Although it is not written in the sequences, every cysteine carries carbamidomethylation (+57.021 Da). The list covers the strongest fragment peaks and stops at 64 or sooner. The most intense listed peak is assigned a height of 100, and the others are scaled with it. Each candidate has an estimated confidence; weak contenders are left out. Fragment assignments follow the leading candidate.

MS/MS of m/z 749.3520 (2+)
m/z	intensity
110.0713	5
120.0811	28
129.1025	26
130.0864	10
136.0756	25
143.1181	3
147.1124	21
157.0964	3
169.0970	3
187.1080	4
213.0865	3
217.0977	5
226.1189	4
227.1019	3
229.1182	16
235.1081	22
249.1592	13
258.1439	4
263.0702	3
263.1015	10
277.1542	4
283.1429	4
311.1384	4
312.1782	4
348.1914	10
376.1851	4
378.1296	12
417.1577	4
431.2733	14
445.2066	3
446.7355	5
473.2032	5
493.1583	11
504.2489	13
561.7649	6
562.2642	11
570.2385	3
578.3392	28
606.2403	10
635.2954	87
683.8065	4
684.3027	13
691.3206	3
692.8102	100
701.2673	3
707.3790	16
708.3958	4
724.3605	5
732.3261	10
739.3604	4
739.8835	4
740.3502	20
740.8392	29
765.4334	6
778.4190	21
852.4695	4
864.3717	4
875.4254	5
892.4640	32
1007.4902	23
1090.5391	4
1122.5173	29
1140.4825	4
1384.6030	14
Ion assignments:
y1: 147.1124
y3: 431.2733
y4: 578.3392
y5: 707.3790
y6: 778.4190
y7: 892.4640
y7++: 446.7355
y8: 1007.4902
y8++: 504.2489
y9: 1122.5173
y9++: 561.7649
y10++: 635.2954
y11: 1384.6030
y11++: 692.8102
b2: 229.1182
b3: 376.1851
b5: 606.2403
y1-H2O: 129.1025
y1-NH3: 130.0864
y2-NH3: 258.1439
y11-H2O++: 683.8065
y11-NH3++: 684.3027
b4-H2O: 473.2032
a3: 348.1914
precursor-H2O++: 740.3502
precursor-NH3++: 740.8392
N(deam)F-CO internal: 235.1081
N(deam)F internal: 263.1015
N(deam)FD internal: 378.1296
N(deam)FDD internal: 493.1583
immonium F: 120.0811
Proposed sequence: IN(deam)FDDNAEFRQK [99%]
Monoisotopic mass: 1496.6896 Da
Precursor error: -0.1 ppm
Taxon: Homo sapiens
Precursor neutral mass: 1496.689 Da

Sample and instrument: Origin (species): Homo sapiens. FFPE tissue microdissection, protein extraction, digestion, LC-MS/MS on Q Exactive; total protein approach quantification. Sample details: material: colorectal tissue, microdissected cells (FFPE); clinical group: adenoma. The proteins had been digested by trypsin. Fragmentation technique: HCD.